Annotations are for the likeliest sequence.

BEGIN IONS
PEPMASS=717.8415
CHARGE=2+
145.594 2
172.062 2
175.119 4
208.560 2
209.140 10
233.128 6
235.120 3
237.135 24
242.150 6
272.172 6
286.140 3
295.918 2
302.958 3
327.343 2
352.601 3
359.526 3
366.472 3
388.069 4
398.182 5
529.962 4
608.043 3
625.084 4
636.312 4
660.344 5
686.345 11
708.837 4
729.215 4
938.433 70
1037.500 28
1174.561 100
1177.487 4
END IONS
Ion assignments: 175.119 [y1 +R], 660.344 [y6], 938.433 [y8 +YD], 1037.500 [y9 +V], 1174.561 [y10 +H], 636.312 [y11^2 +P], 398.182 [b3 +YPH], 233.128 [a2], 708.837 [parent-H2O^2], 209.140 [int HV-CO], 235.120 [int PH], 237.135 [int HV]
ID: YPHVYDSQAQAR
Confidence: 99%
Mods: none
Precursor mass error: -0.2 ppm
Explained intensity: 79%
Backbone bonds with an ion: 6 of 11
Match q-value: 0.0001
Protein: Activating signal cointegrator 1 complex subunit 3 (Ascc3, E9PZJ8)
Location: 403-414

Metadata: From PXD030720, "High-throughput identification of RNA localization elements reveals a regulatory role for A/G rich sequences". The sample material stems from Mus musculus. Conditions of this sample: material: RNA pull-down eluate from differentiated neuronal cell lysate; extract: desthiobiotinylated RNA affinity purification. The peptides come from proteins digested with trypsin. For these measurements the instrument was Q Exactive HF. The peak lists were processed by MaxQuant, which moves fragments of known charge to their 1+ m/z.